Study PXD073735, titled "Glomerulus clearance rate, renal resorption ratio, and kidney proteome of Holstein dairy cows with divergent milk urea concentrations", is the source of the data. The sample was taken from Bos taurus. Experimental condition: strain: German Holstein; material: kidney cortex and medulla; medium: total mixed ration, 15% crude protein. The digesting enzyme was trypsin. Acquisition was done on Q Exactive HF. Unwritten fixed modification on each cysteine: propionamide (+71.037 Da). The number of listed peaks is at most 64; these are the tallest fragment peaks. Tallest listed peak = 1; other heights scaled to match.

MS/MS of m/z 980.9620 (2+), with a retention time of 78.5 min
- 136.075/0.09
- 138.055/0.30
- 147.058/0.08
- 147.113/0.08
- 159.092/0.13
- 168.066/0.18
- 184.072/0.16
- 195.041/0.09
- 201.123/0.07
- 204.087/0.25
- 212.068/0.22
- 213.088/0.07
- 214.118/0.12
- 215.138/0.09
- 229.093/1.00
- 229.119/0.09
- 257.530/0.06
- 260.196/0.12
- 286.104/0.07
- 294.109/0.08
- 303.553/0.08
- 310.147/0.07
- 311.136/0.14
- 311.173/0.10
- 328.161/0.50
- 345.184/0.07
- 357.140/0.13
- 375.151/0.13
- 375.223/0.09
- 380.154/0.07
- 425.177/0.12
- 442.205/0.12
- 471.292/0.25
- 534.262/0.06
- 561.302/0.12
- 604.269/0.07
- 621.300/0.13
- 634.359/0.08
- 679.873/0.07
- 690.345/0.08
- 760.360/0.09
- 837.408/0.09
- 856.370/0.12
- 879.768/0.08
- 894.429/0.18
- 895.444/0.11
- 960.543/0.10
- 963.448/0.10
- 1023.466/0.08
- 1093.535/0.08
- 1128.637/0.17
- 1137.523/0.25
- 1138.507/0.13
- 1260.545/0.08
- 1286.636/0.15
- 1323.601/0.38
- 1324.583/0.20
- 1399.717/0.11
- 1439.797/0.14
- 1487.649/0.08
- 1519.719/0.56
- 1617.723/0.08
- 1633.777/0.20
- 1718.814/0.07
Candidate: NNVNPVWNEGFEWDLK
Confidence: secure
Mods: none; Formula: C90H125N23O27; Intensity explained: 54%; Taxon: Bos taurus; Order not fixed by the main ion series: P5-V6
Peak labels:
- y1, 147.113
- y2, 260.196
- y3, 375.223
- y4, 561.302
- y5, 690.345
- y6, 837.408
- y7, 894.429
- y8, 1023.466
- y9, 1137.523
- y10, 1323.601
- y12, 1519.719
- y12(2+), 760.360
- y13, 1633.777
- b2, 229.093
- b3, 328.161
- b4, 442.205
- b2-NH3, 212.068
- b3-H2O, 310.147
- b3-NH3, 311.136
- b4-NH3, 425.177
- b6-NH3, 621.300
- int DL-CO, 201.123
- int NV, 214.118
- int DL, 229.119
- int VNP, 311.173
- imm. W, 159.092